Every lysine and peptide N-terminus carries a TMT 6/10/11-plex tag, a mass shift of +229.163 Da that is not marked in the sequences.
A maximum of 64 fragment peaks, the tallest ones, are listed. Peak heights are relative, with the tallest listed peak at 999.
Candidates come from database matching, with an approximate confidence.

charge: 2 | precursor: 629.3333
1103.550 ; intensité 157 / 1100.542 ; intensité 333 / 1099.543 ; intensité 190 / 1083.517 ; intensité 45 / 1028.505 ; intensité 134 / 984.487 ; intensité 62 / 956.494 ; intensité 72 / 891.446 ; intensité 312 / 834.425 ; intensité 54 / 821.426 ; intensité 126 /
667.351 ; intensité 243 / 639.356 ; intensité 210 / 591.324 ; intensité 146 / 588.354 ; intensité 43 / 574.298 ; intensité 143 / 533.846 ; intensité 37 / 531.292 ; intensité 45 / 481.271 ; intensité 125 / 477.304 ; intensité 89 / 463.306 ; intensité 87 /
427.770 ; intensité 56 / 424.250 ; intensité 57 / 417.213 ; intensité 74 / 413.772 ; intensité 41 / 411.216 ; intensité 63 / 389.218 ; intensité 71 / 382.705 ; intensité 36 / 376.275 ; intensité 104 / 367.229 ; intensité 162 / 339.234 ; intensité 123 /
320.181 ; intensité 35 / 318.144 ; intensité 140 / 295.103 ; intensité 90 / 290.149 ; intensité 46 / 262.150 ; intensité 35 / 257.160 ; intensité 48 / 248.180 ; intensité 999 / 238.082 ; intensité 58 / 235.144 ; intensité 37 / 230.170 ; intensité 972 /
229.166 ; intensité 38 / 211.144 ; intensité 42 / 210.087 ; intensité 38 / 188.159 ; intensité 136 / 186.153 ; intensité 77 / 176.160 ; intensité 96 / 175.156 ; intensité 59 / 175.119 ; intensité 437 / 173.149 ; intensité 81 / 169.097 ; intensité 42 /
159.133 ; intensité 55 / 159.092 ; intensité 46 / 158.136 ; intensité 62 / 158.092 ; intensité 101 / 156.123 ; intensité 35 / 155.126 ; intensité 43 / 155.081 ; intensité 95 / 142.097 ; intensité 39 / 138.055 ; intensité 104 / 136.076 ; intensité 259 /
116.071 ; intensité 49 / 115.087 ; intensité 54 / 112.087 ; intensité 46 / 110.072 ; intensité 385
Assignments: 175.119 -> y1 | 591.324 -> y5 | 834.425 -> y7 | 891.446 -> y8 | 367.229 -> b1 | 424.250 -> b2 | 481.271 -> b3 | 667.351 -> b4 | 382.705 -> b5^2 | 821.426 -> b6 | 411.216 -> b6^2 | 984.487 -> b7 | 158.092 -> y1-NH3 | 257.160 -> y2-NH3 | 574.298 -> y5-NH3 | 339.234 -> a1 | 639.356 -> a4 | 956.494 -> a7 | 318.144 -> int. PGY | 417.213 -> int. PGYV | 110.072 -> immonium H | 112.087 -> immonium R-NH3 | 136.076 -> immonium Y | 159.092 -> immonium W | 230.170 -> whole tag
Ranking: {"HGGWPGYVR": "99%"}
Theoretical neutral mass: 1256.6617 Da; Error: -7.7 ppm; Matched intensity: 53%; Cleavages seen: 8 of 8; From protein: Heat shock protein beta-1 (HSPB1, A0A3Q2GTN6); Taxon: Equus caballus; Order not shown by the fragments: none

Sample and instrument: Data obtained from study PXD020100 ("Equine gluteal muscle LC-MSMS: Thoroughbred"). Species sampled: Equus caballus. The study asks which muscle proteins and pathways underlie susceptibility to recurrent exertional rhabdomyolysis in Thoroughbred racehorses. Gluteus medius biopsies from race-trained mares taken after exercise were compared between healthy controls and RER-susceptible horses (between episodes) by TMT-labelled quantitative proteomics; dantrolene-treated susceptible horses were studied by RNA-seq. The single deposited run is a merged TMT11 multiplex containing all samples. Snap-frozen gluteus medius lysed in RIPA with protease inhibitors, FASP trypsin digestion, TMT11 labelling, fractionation, 125 min PepMap RSLC nanoLC, Q Exactive HF-X, top-20 HCD (120k MS1, 45k MS2). Peptides were produced with trypsin as the protease.